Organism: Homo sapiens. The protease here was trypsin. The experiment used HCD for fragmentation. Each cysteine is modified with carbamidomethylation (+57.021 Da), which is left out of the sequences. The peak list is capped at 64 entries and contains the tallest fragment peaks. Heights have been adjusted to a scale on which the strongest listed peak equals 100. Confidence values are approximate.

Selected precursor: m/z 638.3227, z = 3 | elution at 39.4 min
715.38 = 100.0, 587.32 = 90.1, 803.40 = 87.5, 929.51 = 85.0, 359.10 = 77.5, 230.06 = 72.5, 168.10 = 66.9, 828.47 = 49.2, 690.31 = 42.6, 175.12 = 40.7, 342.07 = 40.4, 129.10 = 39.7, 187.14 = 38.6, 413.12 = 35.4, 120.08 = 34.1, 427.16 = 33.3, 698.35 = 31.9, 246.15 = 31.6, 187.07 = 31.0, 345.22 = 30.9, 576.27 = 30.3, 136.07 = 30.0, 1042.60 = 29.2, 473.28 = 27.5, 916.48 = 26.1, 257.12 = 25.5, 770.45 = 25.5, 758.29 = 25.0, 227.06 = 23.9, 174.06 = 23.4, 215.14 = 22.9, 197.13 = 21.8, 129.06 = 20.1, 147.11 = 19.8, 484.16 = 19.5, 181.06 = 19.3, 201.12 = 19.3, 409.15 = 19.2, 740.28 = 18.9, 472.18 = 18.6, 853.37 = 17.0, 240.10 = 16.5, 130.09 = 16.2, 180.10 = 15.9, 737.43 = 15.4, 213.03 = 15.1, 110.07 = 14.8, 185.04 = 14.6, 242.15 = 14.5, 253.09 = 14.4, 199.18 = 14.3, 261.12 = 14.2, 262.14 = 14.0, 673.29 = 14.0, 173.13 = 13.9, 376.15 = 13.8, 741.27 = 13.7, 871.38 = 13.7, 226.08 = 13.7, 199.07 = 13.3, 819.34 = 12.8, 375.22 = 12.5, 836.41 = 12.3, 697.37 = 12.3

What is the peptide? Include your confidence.
  EDEGAQQLLTLQNQVAR | 99%

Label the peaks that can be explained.
175.12 = y1+; 246.15 = y2+; 345.22 = y3+; 473.28 = y4+; 587.32 = y5+; 715.38 = y6+; 828.47 = y7+; 929.51 = y8+; 1042.60 = y9+; 758.29 = b7+; 871.38 = b8+; 698.35 = y6-NH3+; 227.06 = b2-H2O+; 413.12 = b4-H2O+; 484.16 = b5-H2O+; 740.28 = b7-H2O+; 741.27 = b7-NH3+; 853.37 = b8-H2O+; 257.12 = internal-GAQ

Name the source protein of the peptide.
Kinesin-like protein KIF7 (KIF7, Q2M1P5), residues 482 to 498.

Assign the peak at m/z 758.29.
m/z 758.29 corresponds to b7+, i.e. the first 7 residues (EDEGAQQ), charge 1+.

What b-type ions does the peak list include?
b7 and b8.

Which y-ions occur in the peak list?
y1, y2, y3, y4, y5, y6, y7, y8 and y9.